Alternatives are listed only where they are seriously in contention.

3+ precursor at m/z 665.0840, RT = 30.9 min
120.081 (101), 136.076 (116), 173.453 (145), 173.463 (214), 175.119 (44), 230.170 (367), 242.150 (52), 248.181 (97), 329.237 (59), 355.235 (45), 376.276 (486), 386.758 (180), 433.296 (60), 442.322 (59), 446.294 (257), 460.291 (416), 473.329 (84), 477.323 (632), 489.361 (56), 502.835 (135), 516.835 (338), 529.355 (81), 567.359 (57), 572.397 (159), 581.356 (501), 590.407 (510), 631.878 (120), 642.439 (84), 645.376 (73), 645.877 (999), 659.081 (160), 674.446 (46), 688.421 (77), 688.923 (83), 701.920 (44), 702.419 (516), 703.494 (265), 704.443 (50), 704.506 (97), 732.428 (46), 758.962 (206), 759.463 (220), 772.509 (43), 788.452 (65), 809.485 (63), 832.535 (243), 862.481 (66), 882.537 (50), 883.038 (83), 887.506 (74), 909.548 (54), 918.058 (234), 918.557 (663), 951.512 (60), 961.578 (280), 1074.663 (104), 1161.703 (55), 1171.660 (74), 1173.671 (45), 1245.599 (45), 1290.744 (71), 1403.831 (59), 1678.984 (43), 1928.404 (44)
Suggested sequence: [TMT6plex]-K[TMT6plex]GQFIEELITK[TMT6plex] (99%)
PTMs: a TMT 6/10/11-plex tag on the N-terminus, a TMT 6/10/11-plex tag on K1 and a TMT 6/10/11-plex tag on K11 | Theoretical neutral mass: 1992.2228 Da | Intensity explained: 64% | Bond coverage: 8 of 10 | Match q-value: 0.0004 | Protein: Activating signal cointegrator 1 (TRIP4, Q15650) | Organism: Homo sapiens | Neutral mass: 1992.230 Da
Peak labels: imm. F 120.081, intact tag 230.170, y(1) 376.276, b(3)++ 386.758, b(4)++ 460.291, y(2) 477.323, b(5)++ 516.835, y(3)-H2O 572.397, b(6)++ 581.356, y(3) 590.407, b(7)++ 645.877, p-H2O+++ 659.081, b(8)++ 702.419, y(4) 703.494, b(9)++ 758.962, b(9)++ M+1 759.463, b(3) 772.509, b(10)++ 809.485, y(5) 832.535, y(6) 961.578, y(7) 1074.663, b(6) 1161.703, b(7) 1290.744, b(8) 1403.831

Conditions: Species of origin: Homo sapiens. The sample: material: sperm from semen; clinical group: normal. Enzyme: trypsin. Tandem mass spectra were obtained on Orbitrap Fusion by means of HCD fragmentation.